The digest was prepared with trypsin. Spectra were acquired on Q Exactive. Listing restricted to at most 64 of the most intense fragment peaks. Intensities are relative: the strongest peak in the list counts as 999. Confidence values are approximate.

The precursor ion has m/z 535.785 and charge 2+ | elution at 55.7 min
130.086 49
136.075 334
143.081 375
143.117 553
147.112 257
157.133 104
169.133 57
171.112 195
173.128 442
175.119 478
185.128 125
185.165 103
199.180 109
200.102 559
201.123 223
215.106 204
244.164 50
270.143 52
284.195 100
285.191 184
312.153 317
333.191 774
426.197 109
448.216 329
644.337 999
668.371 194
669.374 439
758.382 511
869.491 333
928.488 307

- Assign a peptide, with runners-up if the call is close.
  AAGLNPVDWK, firm, 99%

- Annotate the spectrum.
  130.086 = y1-NH3, 143.081 = b2, 143.117 = int. GL-CO, 147.112 = y1, 171.112 = int. GL, 200.102 = b3, 312.153 = int. PVD, 333.191 = y2, 426.197 = int. NPVD, 448.216 = y3, 644.337 = y5, 758.382 = y6, 928.488 = y8

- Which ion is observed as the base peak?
  At m/z 644.337: y5, corresponding to the last 5 residues (PVDWK), charge 1+.

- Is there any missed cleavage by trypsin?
  No, none.

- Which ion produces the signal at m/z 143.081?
  The peak at m/z 143.081 is b2: the first 2 residues (AA), charge 1+.

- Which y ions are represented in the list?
  y1, y2, y3, y5, y6 and y8.